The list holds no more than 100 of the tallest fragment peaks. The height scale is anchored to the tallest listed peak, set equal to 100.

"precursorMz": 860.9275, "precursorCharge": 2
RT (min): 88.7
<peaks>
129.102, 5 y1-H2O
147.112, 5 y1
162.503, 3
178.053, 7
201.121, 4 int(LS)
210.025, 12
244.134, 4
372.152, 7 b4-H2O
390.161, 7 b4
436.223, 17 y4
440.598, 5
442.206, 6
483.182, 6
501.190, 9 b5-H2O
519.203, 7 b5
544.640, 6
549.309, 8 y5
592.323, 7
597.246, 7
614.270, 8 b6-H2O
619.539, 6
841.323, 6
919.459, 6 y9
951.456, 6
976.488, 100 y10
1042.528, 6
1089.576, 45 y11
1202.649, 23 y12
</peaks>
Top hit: SSNTELIGNNAALSAMK
Reliability: 0.99
Formula: C70H121N21O27S
Precursor mass error: -3.3 ppm
Explained intensity: 75%
Backbone bonds with an ion: 8 of 16
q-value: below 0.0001
Species: Caenorhabditis elegans

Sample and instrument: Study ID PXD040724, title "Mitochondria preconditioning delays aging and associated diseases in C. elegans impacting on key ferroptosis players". Source species: Caenorhabditis elegans. Digestion enzyme: trypsin. Spectrometer: Q Exactive.